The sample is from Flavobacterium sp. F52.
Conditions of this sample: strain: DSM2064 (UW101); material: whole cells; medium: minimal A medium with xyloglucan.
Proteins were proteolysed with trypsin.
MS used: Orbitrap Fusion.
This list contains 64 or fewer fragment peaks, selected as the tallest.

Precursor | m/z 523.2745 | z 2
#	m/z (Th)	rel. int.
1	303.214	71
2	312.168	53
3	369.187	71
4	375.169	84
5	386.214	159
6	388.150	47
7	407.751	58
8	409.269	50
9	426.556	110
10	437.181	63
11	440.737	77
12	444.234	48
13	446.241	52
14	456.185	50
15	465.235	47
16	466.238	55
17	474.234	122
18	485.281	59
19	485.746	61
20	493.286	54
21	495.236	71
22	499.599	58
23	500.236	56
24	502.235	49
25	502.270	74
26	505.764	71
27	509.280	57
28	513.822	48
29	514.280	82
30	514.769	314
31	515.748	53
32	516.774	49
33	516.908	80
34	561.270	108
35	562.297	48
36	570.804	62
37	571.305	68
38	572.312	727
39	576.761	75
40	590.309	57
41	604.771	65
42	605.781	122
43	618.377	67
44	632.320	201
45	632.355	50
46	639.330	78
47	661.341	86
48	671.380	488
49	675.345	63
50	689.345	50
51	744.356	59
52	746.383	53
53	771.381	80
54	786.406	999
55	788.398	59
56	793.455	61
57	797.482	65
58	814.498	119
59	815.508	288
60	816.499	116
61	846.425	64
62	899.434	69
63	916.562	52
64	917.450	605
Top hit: KMDVSVGPGR
Conf.: near certain
Molecular formula: C43H76N14O14S | Theoretical neutral mass: 1044.5386 Da | Mass error: -4.0 ppm | Backbone bonds with an ion: 6 of 9 | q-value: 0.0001 | Observed mass: 1044.534 Da
Annotated peaks: 786.406 (y8), 572.312 (y6), 917.450 (y9), 671.380 (y7), 514.769 (precursor-NH3++), 386.214 (y4), 474.234 (b4), 561.270 (b5), 375.169 (b3), 369.187 (y4-NH3), 899.434 (y9-H2O), 485.281 (y5), 312.168 (y3-NH3), 446.241 (a4)